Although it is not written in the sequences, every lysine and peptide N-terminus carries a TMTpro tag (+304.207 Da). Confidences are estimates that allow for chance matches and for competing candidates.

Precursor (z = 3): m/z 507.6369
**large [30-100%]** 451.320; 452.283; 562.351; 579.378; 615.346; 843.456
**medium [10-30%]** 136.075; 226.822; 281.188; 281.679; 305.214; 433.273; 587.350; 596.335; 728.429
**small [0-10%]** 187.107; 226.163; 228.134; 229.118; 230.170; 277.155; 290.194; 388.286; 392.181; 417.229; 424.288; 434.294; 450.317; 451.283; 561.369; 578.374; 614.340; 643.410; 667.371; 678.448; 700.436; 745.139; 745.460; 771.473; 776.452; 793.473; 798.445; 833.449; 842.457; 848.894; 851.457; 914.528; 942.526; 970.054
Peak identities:
m/z 136.075: imm(Y)
m/z 226.163: y1²⁺
m/z 228.134: internal VQ
m/z 229.118: internal LD
m/z 277.155: internal YL
m/z 281.679: y2-NH3²⁺
m/z 290.194: y2²⁺
m/z 305.214: whole tag
m/z 392.181: internal YLD
m/z 424.288: a1
m/z 434.294: y1-NH3
m/z 451.320: y1
m/z 452.283: b1
m/z 561.369: y2-H2O
m/z 562.351: y2-NH3
m/z 579.378: y2
m/z 587.350: a2
m/z 615.346: b2
m/z 678.448: y3
m/z 700.436: a3
m/z 728.429: b3
m/z 776.452: y4-NH3
m/z 793.473: y4
m/z 843.456: b4
m/z 914.528: a5
m/z 942.526: b5
Rank 1: FYLDVQK, 99%
Molecular formula: C60[13C]14H115N11[15N]4O18
Precursor mass error: -0.5 ppm
Explained intensity: 81%
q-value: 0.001
Precursor neutral mass: 1519.889 Da

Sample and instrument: Digestion: trypsin. Instrument | Orbitrap Fusion Lumos.